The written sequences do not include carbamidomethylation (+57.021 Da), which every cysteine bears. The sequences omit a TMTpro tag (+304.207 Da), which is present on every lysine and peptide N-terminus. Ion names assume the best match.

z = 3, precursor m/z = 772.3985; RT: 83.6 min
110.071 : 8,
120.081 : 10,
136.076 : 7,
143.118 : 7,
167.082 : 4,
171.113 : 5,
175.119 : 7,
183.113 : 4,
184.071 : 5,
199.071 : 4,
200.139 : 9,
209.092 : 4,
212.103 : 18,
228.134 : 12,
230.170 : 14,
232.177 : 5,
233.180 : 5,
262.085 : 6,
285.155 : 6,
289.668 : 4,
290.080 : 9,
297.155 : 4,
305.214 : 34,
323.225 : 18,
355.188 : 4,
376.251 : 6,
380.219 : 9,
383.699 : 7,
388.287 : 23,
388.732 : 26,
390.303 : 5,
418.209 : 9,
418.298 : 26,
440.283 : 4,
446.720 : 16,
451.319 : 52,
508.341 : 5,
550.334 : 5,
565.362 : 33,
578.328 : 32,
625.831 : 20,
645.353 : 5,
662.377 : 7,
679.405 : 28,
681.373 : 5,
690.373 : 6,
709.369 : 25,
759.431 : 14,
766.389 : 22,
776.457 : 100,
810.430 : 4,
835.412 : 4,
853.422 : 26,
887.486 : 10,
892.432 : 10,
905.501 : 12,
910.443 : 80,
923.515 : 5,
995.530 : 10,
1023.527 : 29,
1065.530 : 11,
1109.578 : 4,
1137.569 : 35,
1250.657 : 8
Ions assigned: {"451.32": "y1", "565.36": "y2", "679.41": "y3", "776.46": "y4", "388.73": "y4++", "905.50": "y5", "1065.53": "y6", "418.30": "b1", "578.33": "b2", "709.37": "b3", "766.39": "b4", "853.42": "b5", "910.44": "b6", "1023.53": "b7", "1137.57": "b8", "1250.66": "b9", "662.38": "y3-NH3", "759.43": "y4-NH3", "380.22": "y4-NH3++", "887.49": "y5-H2O", "835.41": "b5-H2O", "892.43": "b6-H2O", "390.30": "a1", "550.33": "a2", "681.37": "a3", "995.53": "a7", "1109.58": "a8", "143.12": "internal-GL-CO", "171.11": "internal-GL", "200.14": "internal-LN-CO", "212.10": "internal-PN", "228.13": "internal-LN", "262.09": "internal-CE-CO", "285.16": "internal-GLN", "290.08": "internal-CE", "305.21": "cleaved tag"}
Proposed sequence: LCMGSGLNLCEPNNK [0.99]
Formula: C84[13C]14H165N23[15N]4O30S3; Matched intensity: 77%; Source protein: Serotransferrin (TF, P02787); Protein's organism: Homo sapiens; Neutral mass: 2314.174 Da

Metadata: The sample was taken from Homo sapiens. Protein cleavage by trypsin. Recorded with HCD fragmentation (instrument: Orbitrap Exploris 480).